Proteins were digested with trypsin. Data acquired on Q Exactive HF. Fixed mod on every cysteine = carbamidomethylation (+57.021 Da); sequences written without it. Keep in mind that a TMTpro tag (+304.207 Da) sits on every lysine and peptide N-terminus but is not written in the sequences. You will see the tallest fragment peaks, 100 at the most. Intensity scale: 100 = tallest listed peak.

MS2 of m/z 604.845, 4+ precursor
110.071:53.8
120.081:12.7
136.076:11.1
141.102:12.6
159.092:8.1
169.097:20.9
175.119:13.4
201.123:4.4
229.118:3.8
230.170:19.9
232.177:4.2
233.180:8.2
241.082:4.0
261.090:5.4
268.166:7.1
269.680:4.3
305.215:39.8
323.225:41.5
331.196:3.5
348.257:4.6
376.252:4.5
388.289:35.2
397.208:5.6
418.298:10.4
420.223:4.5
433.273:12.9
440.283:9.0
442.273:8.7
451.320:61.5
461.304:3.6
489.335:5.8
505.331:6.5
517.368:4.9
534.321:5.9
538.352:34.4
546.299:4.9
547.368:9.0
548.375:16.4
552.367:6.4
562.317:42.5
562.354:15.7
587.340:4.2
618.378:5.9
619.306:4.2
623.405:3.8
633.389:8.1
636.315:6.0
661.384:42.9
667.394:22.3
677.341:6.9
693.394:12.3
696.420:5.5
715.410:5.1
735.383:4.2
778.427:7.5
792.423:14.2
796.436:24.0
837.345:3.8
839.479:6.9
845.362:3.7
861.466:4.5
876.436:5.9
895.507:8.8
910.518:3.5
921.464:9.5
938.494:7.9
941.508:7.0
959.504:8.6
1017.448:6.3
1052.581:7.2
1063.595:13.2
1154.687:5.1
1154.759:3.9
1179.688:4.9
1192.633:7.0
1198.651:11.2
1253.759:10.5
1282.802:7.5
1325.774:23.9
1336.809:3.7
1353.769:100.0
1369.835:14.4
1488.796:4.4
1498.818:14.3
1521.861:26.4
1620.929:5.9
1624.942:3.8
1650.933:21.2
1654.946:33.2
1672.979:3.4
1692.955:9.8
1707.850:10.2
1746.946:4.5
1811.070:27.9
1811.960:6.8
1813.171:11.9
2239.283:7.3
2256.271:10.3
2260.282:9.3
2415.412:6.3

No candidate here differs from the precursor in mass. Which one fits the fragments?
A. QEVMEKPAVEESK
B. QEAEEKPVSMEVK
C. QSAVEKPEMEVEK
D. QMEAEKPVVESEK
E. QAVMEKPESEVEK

Choice A (QEVMEKPAVEESK).

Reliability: 0.99
Assignments:
m/z 268.17: internal-PAV
m/z 269.68: y_2^2
m/z 305.22: intact tag
m/z 397.21: internal-PAVE
m/z 433.27: b_1
m/z 451.32: y_1
m/z 534.32: a_2
m/z 538.35: y_2
m/z 562.32: b_2
m/z 633.39: a_3
m/z 661.38: b_3
m/z 667.39: y_3
m/z 693.39: internal-MEK
m/z 778.43: y_4-H2O
m/z 792.42: b_4
m/z 796.44: y_4
m/z 895.51: y_5
m/z 921.46: b_5
m/z 1063.60: y_7
m/z 1325.77: a_6
m/z 1353.77: b_6
m/z 1521.86: b_8
m/z 1620.93: b_9
m/z 1624.94: y_9